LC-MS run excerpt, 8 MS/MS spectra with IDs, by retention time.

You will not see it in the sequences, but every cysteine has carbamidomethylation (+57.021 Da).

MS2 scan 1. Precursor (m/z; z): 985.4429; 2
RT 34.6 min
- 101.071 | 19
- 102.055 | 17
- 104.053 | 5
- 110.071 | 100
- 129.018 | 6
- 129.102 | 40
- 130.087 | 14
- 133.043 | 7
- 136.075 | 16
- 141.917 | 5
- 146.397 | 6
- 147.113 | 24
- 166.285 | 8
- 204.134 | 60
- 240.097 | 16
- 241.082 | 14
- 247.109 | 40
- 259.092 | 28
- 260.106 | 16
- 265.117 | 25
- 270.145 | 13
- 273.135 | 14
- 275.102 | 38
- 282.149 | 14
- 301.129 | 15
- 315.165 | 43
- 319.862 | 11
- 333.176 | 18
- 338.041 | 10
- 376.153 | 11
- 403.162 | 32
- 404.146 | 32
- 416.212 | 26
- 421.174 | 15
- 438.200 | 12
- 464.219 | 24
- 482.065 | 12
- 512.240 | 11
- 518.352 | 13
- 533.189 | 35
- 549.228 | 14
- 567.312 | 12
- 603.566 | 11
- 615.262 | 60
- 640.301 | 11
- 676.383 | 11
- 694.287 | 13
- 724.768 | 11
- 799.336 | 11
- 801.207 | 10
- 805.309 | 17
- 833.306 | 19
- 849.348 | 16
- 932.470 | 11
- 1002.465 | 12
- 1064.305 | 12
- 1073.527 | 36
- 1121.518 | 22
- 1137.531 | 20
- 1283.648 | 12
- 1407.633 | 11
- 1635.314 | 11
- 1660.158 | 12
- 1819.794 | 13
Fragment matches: y1+ 147.11, y2+ 204.13, y3+ 333.18, y4+ 464.22, y10+ 1121.52, b3+ 421.17, b4+ 549.23, b6+ 849.35, y1-H2O+ 129.10, y1-NH3+ 130.09, y3-H2O+ 315.17, b2-H2O+ 275.10, b3-H2O+ 403.16, b3-NH3+ 404.15, b5-H2O+ 694.29, a1+ 102.06, a2+ 265.12, int. CV 260.11, int. YH-CO 273.14, int. YH 301.13, Q immonium 101.07, M immonium 104.05, H immonium 110.07, C(cam) immonium 133.04, Y immonium 136.08
Proposed sequence: EYQQYHPSLTCVMEGK - high, 90%
Modified residues: only the fixed ones; Matched intensity: 51%; Bond coverage: 7 of 15

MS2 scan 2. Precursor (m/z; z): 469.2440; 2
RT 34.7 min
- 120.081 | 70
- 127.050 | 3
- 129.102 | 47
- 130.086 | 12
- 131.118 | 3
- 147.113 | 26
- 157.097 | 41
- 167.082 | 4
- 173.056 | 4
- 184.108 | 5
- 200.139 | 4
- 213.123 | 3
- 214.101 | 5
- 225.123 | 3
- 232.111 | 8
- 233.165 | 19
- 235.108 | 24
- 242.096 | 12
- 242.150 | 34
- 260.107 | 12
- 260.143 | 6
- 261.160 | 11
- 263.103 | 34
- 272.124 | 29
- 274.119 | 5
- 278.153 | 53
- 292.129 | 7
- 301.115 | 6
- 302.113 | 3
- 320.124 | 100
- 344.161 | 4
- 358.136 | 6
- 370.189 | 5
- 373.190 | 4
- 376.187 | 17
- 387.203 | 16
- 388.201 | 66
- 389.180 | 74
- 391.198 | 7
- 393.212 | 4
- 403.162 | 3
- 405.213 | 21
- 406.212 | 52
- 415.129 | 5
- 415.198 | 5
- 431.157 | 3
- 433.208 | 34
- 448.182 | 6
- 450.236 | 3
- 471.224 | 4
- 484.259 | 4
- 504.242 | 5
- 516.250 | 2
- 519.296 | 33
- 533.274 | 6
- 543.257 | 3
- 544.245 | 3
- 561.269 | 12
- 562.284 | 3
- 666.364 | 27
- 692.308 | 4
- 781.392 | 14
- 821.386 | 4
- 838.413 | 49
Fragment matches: y1+ 147.11, y2+ 278.15, y3+ 406.21, y4+ 519.30, y5+ 666.36, y6+ 781.39, y6++ 391.20, y7+ 838.41, b2+ 157.10, b3+ 272.12, y1-NH3+ 130.09, y2-H2O+ 260.14, y3-H2O+ 388.20, y7-NH3+ 821.39, a2+ 129.10, int. GD 173.06, int. QM-CO 232.11, int. FI-CO 233.17, int. DF-CO 235.11, int. IQ 242.15, int. QM 260.11, int. FI 261.16, int. DF 263.10, int. GDF 320.12, int. IQM 373.19, int. DFI 376.19, int. GDFI 433.21, int. DFIQ 504.24, F immonium 120.08
Proposed sequence: VGDFIQMK - very high, 99%
Modified residues: none; Matched intensity: 77%; Bond coverage: 7 of 7

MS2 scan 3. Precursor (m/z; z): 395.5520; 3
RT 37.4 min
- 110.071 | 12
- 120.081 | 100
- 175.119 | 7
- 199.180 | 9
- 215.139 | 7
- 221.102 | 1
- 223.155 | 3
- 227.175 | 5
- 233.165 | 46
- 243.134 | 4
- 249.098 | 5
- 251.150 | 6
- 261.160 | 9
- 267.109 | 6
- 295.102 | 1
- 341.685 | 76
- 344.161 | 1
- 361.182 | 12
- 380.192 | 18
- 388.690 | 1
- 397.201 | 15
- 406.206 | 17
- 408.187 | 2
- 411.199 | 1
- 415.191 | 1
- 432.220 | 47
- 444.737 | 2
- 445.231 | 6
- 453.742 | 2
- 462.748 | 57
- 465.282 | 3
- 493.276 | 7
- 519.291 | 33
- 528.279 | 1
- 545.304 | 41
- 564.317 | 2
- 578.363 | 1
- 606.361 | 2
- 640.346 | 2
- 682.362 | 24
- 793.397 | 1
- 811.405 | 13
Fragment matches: y1+ 175.12, y3+ 361.18, y4+ 432.22, y5+ 545.30, y6+ 682.36, y6++ 341.69, y7+ 811.41, y7++ 406.21, y8++ 462.75, y9++ 519.29, b2+ 261.16, b5+ 640.35, y4-NH3+ 415.19, y5-NH3+ 528.28, y7-H2O+ 793.40, y7-H2O++ 397.20, y8-H2O++ 453.74, a2+ 233.17, int. LL-CO 199.18, int. LE-CO 215.14, int. HL-CO 223.16, int. LL 227.18, int. LE 243.13, int. EH-H2O 249.10, int. HL 251.15, int. EH 267.11, int. LEH 380.19, int. LLEH 493.28, H immonium 110.07, F immonium 120.08
Proposed sequence: FLLEHLAGER - very high, 99%
Modified residues: none; Matched intensity: 96%; Bond coverage: 8 of 9

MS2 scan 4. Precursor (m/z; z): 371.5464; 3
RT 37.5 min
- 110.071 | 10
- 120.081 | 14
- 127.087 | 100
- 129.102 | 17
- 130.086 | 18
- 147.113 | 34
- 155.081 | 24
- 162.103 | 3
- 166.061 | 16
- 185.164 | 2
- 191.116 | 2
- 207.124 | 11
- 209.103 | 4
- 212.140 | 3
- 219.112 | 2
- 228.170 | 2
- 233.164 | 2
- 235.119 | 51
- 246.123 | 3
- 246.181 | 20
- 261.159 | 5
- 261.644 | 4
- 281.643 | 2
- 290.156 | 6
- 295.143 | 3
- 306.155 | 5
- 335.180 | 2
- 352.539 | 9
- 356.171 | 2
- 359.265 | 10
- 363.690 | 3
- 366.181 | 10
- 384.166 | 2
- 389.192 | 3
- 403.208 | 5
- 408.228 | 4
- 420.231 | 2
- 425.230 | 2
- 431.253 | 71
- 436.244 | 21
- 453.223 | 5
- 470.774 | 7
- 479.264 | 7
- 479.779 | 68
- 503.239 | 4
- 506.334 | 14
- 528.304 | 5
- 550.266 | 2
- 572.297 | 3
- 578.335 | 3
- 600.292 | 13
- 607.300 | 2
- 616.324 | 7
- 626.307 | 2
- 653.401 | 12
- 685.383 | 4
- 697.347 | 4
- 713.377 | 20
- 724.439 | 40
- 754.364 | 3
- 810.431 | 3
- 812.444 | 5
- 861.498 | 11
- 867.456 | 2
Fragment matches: y1+ 147.11, y2+ 246.18, y3+ 359.27, y4+ 506.33, y5+ 653.40, y6+ 724.44, y7+ 861.50, y7++ 431.25, y8++ 479.78, y9++ 528.30, y9+++ 352.54, b2+ 155.08, b4+ 389.19, b6+ 607.30, b7+ 754.36, b8+ 867.46, y1-H2O+ 129.10, y1-NH3+ 130.09, y2-H2O+ 228.17, a2+ 127.09, int. AF-CO 191.12, int. PH-CO 207.12, int. HA 209.10, int. AF 219.11, int. FL-CO 233.16, int. PH 235.12, int. FL 261.16, int. FF 295.14, int. PHA 306.16, int. HAF 356.17, int. AFF 366.18, int. PPHA 403.21, int. FFL 408.23, int. PHAF 453.22, int. AFFL 479.26, int. HAFF 503.24, int. PHAFF 600.29, int. PPHAFF 697.35, int. PHAFFL 713.38, H immonium 110.07, F immonium 120.08
Proposed sequence: GPPHAFFLVK - very high, 99%
Modified residues: none; Matched intensity: 86%; Bond coverage: 9 of 9

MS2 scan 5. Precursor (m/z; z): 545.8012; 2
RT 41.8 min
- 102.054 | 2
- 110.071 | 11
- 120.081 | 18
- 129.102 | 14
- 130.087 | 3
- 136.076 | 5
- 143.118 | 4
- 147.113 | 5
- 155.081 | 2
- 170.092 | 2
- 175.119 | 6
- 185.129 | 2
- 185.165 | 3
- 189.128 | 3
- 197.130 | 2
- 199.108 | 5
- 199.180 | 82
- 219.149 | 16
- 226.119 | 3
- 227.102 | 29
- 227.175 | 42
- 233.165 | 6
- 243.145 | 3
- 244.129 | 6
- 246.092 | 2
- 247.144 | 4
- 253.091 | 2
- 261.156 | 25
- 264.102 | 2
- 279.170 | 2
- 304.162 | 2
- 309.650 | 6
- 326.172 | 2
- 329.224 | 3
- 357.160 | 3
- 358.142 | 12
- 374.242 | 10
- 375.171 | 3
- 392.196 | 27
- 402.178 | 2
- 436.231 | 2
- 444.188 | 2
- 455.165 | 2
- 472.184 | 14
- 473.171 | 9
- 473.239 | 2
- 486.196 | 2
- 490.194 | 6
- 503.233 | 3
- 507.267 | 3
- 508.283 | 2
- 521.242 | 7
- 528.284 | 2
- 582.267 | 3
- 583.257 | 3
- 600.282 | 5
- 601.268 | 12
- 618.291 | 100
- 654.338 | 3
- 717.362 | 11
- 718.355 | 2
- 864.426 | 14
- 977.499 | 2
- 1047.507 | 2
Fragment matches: y1+ 147.11, y2+ 261.16, y3+ 392.20, y4+ 521.24, y5+ 618.29, y5++ 309.65, y6+ 717.36, y7+ 864.43, y8+ 977.50, b2+ 227.18, b3+ 374.24, y1-H2O+ 129.10, y1-NH3+ 130.09, y2-H2O+ 243.15, y2-NH3+ 244.13, y3-NH3+ 375.17, y4-H2O+ 503.23, y5-H2O+ 600.28, y5-NH3+ 601.27, a2+ 199.18, int. VP 197.13, int. PE-CO 199.11, int. FV-CO 219.15, int. PE 227.10, int. MN 246.09, int. FV 247.14, int. VPE 326.17, int. PEM 358.14, int. PEMN 472.18, int. FVPE 473.24, E immonium 102.05, F immonium 120.08
Proposed sequence: IIFVPEMNK - very high, 99%
Modified residues: none; Matched intensity: 82%; Bond coverage: 8 of 8

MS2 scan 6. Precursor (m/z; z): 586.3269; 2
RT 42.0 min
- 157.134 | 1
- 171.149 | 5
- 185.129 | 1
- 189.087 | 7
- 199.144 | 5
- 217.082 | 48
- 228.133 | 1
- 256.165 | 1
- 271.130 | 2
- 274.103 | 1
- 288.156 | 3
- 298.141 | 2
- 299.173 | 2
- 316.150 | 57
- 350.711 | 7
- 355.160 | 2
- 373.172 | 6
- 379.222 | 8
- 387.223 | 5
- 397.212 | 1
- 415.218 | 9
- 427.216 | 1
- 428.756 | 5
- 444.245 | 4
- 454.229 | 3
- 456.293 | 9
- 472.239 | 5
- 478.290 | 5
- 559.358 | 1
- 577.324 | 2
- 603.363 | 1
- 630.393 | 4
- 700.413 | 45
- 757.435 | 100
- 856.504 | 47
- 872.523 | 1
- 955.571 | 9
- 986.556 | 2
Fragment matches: y4+ 456.29, y5+ 603.36, y6+ 700.41, y6++ 350.71, y7+ 757.44, y7++ 379.22, y8+ 856.50, y8++ 428.76, y9+ 955.57, y9++ 478.29, b2+ 217.08, b3+ 316.15, b4+ 415.22, b5+ 472.24, b3-H2O+ 298.14, b4-H2O+ 397.21, b5-H2O+ 454.23, a2+ 189.09, a3+ 288.16, a4+ 387.22, a5+ 444.25, parent-H2O++ 577.32, int. LA-CO 157.13, int. VV-CO 171.15, int. LA 185.13, int. VV 199.14, int. VVG 256.17
Proposed sequence: SEVVGPFPLAR - very high, 99%
Modified residues: none; Matched intensity: 94%; Bond coverage: 6 of 10

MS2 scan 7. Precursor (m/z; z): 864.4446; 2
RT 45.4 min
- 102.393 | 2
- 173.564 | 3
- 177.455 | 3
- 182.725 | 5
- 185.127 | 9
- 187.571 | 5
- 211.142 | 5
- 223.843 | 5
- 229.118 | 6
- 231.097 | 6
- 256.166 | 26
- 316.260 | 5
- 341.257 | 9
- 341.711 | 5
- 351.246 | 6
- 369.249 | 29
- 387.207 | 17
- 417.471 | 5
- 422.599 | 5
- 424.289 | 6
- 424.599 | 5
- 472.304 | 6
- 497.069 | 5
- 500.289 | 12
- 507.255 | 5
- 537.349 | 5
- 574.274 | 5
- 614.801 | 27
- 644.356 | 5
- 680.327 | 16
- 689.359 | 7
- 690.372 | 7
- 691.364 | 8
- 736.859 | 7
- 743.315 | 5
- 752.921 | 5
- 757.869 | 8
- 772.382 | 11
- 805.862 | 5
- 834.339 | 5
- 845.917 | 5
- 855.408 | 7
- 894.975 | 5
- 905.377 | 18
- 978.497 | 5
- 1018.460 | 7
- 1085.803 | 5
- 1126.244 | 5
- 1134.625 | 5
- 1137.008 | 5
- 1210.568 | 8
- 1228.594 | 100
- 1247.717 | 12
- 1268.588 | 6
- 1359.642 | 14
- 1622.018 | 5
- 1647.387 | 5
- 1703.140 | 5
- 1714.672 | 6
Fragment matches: y7+ 834.34, y8+ 905.38, y9+ 1018.46, y11+ 1228.59, y11++ 614.80, y12+ 1359.64, y12++ 680.33, y13++ 736.86, y14++ 772.38, b2+ 185.13, b3+ 256.17, b4+ 369.25, b5+ 500.29, int. PL 211.14
Proposed sequence: ALALMPLIATSSHDCK - high, 90%
Modified residues: only the fixed ones; Matched intensity: 52%; Bond coverage: 7 of 15

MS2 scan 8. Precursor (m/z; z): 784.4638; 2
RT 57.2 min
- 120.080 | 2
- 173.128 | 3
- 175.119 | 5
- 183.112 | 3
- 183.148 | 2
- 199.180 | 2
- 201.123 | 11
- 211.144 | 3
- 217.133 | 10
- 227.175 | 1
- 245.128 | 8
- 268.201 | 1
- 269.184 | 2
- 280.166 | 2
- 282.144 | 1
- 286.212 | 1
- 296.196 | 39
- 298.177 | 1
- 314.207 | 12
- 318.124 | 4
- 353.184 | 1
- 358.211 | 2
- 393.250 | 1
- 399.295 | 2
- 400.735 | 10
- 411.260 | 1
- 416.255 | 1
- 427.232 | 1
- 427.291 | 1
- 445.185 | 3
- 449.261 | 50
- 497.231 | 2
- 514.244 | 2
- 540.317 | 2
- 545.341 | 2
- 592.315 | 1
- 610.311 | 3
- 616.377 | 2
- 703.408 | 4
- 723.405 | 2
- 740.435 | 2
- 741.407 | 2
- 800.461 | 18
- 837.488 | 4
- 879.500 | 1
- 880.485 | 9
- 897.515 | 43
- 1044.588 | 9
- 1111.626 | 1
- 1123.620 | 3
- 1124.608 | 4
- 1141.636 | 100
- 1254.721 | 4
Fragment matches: y1+ 175.12, y5+ 545.34, y6+ 616.38, y7+ 703.41, y8+ 800.46, y8++ 400.74, y9+ 897.52, y9++ 449.26, y10+ 1044.59, y11+ 1141.64, y12+ 1254.72, b2+ 201.12, b3+ 314.21, b4+ 427.29, y9-H2O+ 879.50, y9-NH3+ 880.49, y11-H2O+ 1123.62, y11-NH3+ 1124.61, b2-H2O+ 183.11, b3-H2O+ 296.20, a2+ 173.13, a3+ 286.21, a4+ 399.30, int. LP-CO 183.15, int. IL-CO 199.18, int. LP 211.14, int. PF-CO 217.13, int. IL 227.18, int. PF 245.13, int. PPS 282.14, int. PPSA 353.18, int. LPF 358.21, int. SILP 411.26, F immonium 120.08
Proposed sequence: LSILPFPPSAGSILR - very high, 99%
Modified residues: none; Matched intensity: 91%; Bond coverage: 10 of 14

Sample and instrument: Sample details: run type: standard. Fragmentation method: HCD. No biological sample was used; the peptides were synthesised.